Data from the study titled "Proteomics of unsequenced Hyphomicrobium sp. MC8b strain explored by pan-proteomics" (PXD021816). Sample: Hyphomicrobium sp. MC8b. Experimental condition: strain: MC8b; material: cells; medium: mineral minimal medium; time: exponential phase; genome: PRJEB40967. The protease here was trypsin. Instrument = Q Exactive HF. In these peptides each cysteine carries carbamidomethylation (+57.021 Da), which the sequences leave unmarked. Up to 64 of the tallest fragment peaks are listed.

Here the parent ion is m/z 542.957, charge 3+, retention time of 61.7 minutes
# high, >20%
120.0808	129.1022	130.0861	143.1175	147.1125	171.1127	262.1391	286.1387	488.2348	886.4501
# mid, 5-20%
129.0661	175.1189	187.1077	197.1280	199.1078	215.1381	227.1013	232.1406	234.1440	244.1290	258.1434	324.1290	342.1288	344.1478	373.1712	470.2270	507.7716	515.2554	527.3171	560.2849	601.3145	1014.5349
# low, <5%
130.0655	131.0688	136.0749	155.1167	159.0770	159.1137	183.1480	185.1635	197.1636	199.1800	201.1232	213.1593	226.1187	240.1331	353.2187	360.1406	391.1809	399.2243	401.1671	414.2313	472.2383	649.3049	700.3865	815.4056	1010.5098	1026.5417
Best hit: LGIDDVKADVLPEDK 0.99
Formula: C71H119N17O26 | Calculated mass: 1625.8512 Da | Share of listed intensity explained: 66% | Bonds covered: 11 of 14
Interpreted peaks: {"129.1022": "y1-H2O", "130.0861": "y1-NH3", "143.1175": "a2", "147.1125": "y1", "171.1127": "b2", "185.1635": "int VL-CO", "199.1078": "int PE-CO", "213.1593": "int VL", "227.1013": "int PE", "244.1290": "y2-H2O", "262.1391": "y2", "286.1387": "int GID", "342.1288": "int PED", "373.1712": "y3-H2O", "391.1809": "y3", "399.2243": "b4", "401.1671": "int GIDD", "414.2313": "int DVKA", "470.2270": "y4-H2O", "488.2348": "y4", "507.7716": "y9^2", "601.3145": "y5", "700.3865": "y6", "815.4056": "y7", "886.4501": "y8", "1014.5349": "y9", "1026.5417": "b10"}